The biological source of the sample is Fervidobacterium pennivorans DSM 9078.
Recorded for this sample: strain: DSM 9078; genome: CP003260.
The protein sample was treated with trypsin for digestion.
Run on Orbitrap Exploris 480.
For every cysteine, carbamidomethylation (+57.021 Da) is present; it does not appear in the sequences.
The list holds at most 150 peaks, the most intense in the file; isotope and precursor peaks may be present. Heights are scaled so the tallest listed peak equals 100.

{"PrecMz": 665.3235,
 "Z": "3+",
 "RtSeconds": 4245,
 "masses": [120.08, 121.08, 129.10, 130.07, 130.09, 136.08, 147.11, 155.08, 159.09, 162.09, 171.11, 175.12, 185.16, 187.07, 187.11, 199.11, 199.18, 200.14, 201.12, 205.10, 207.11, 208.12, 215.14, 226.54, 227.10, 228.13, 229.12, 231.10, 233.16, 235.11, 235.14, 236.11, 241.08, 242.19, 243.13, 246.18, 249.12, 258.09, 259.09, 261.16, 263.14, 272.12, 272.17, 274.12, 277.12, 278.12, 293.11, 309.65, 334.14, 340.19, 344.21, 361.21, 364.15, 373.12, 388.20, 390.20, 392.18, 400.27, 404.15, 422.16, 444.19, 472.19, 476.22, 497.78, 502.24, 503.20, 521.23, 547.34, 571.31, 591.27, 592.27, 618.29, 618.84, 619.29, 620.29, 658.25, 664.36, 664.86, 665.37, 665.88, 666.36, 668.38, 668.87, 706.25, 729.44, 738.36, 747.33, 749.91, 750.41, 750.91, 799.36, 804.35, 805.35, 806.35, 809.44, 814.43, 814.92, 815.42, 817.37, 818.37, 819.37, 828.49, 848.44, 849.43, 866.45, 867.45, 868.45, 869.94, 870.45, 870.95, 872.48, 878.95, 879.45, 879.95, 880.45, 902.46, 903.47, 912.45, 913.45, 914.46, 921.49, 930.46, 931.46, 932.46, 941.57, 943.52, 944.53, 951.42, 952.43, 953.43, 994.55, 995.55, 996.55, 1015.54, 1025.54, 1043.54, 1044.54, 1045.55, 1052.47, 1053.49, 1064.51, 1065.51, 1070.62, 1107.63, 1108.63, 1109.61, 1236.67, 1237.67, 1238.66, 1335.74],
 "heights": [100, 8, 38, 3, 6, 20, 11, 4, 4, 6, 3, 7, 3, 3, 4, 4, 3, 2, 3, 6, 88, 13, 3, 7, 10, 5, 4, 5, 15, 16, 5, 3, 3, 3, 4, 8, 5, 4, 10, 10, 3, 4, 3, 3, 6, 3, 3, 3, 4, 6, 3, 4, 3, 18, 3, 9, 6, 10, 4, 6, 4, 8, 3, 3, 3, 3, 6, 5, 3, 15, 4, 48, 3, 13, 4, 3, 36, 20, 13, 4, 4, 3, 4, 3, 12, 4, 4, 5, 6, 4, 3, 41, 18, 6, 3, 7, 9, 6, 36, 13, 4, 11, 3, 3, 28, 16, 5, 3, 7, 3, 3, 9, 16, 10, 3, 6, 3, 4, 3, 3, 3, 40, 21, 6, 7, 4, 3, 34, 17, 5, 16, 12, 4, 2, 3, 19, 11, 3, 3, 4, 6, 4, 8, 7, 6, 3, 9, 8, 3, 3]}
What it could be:
1. KFEGEPELLFGEPCDVK | 0.99
Molecular formula: C90H136N20O29S
Intensity explained: 45%
Cleavages seen: 11 of 16
Species: Fervidobacterium pennivorans
Residues whose order the peaks leave open: K1-E5, P6-E7
Fragment annotation:
147.11  y1
246.18  y2
361.21  y3
521.23  y4
618.29  y5
309.65  y5^2
747.33  y6
804.35  y7
951.42  y8
476.22  y8^2
1064.51  y9
591.27  b5
817.37  b7
930.46  b8
1043.54  b9
129.10  y1-H2O
130.09  y1-NH3
799.36  b7-H2O
912.45  b8-H2O
1025.54  b9-H2O
902.46  a8
1015.54  a9
334.14  FEG internal
340.19  PEL internal
373.12  PCD internal
472.19  PCDV internal
120.08  F immonium
121.08  F immonium isotope
592.27  b5 isotope
619.29  y5 isotope
620.29  y5 2nd isotope
805.35  y7 isotope
806.35  y7 2nd isotope
818.37  b7 isotope
819.37  b7 2nd isotope
903.47  a8 isotope
913.45  b8-H2O isotope
914.46  b8-H2O 2nd isotope
931.46  b8 isotope
932.46  b8 2nd isotope
952.43  y8 isotope
953.43  y8 2nd isotope
1044.54  b9 isotope
1045.55  b9 2nd isotope
1065.51  y9 isotope